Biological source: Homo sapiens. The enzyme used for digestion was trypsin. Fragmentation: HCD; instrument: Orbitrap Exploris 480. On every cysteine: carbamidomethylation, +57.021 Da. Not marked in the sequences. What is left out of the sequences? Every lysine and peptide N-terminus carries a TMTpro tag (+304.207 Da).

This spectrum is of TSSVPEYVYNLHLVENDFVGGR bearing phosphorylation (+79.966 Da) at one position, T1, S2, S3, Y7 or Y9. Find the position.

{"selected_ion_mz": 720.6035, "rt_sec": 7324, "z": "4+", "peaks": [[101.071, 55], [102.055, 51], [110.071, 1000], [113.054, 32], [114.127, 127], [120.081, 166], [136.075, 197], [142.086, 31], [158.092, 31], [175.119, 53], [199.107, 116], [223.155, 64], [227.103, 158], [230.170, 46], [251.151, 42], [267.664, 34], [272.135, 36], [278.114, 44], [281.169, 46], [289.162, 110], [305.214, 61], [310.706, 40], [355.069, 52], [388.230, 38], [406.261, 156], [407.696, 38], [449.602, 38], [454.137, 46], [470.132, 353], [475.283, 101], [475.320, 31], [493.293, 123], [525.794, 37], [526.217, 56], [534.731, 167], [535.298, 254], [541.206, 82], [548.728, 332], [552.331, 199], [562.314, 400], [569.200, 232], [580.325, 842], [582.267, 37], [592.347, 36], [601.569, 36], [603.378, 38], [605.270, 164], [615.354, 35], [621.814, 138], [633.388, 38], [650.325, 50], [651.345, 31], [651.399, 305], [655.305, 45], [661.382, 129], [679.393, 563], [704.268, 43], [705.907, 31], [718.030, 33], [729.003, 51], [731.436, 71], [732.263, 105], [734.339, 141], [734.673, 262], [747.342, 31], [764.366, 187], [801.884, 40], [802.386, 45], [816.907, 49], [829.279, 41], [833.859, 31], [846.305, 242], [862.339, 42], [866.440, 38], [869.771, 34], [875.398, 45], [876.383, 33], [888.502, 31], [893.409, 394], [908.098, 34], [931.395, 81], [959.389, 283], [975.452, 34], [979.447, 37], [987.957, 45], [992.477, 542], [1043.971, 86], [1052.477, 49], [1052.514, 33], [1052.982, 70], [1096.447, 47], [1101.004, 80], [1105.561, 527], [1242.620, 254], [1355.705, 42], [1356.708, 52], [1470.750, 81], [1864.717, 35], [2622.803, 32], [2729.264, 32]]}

Site: Y7. Peptide: TSSVPEY[+79.9663]VYNLHLVENDFVGGR. For y14^2 at 816.907 and y15^2 at 866.440, Y7 gives a match and placement on Y9 gives none. b3 at 580.325, b4 at 679.393 and y18^3 at 734.339: consistent with Y7, not with S3. On the basis of b3 at 580.325, b4 at 679.393 and y18^3 at 734.339, the site that fits is Y7, not S2.

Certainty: 98%
Ion assignments: [(110.071, "H immonium"), (580.325, "b3"), (679.393, "b4"), (992.477, "y9"), (1105.561, "y10"), (562.314, "b3-H2O"), (893.409, "y8"), (470.132, "internal PEY[+79.9663]"), (651.399, "a4"), (734.673, "y18^3 13C"), (535.298, "y5"), (1242.620, "y11"), (846.305, "internal PEY[+79.9663]VYN"), (569.200, "internal VPEY[+79.9663]"), (552.331, "a3"), (136.075, "Y immonium"), (764.366, "y7"), (120.081, "F immonium"), (227.103, "internal PE"), (406.261, "b1"), (734.339, "y18^3"), (621.814, "y11^2"), (661.382, "b4-H2O"), (493.293, "b2"), (199.107, "internal PE-CO"), (289.162, "y3"), (732.263, "internal PEY[+79.9663]VY"), (475.283, "b2-H2O"), (1043.971, "y17-NH3^2"), (1101.004, "y18^2"), (1052.982, "y17^2 13C"), (223.155, "internal LH-CO"), (305.214, "tag ion"), (175.119, "y1"), (1356.708, "y12 13C"), (102.055, "E immonium"), (650.325, "y6"), (1052.477, "y17^2"), (816.907, "y14^2"), (987.957, "y16^2"), (875.398, "y8-H2O"), (278.114, "internal YN"), (1355.705, "y12"), (251.151, "internal LH"), (388.230, "y4"), (866.440, "y15^2"), (979.447, "y16-NH3^2"), (272.135, "y3-NH3"), (975.452, "y9-NH3"), (876.383, "y8-NH3"), (158.092, "y1-NH3"), (747.342, "y7-NH3")]